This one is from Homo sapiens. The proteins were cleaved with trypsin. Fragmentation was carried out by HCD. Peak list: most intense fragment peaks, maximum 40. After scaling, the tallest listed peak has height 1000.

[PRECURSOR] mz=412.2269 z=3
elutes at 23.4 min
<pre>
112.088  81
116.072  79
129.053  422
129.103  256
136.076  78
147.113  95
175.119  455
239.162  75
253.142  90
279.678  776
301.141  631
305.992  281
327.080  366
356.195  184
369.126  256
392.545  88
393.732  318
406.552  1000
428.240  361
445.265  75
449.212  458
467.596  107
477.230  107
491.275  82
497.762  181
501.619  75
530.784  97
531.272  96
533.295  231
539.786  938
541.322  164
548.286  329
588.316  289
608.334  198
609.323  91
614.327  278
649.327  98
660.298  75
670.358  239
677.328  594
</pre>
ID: RYEVEINRR
Conf.: confident, 99%
Modified residues: none
Precursor mass error: +0.9 ppm
Bonds covered: 6 of 8
Precursor neutral mass: 1233.659 Da
Interpreted peaks:
mz,ion
112.088,immonium R-NH3
136.076,immonium Y
175.119,y1+
279.678,y4++
393.732,y6++
406.552,parent-NH3+++
428.240,y3-NH3+
445.265,y3+
449.212,b3+
530.784,b8++
531.272,y8-NH3++
539.786,y8++
541.322,y4-NH3+
548.286,b4+
660.298,b5-NH3+
670.358,y5-NH3+
677.328,b5+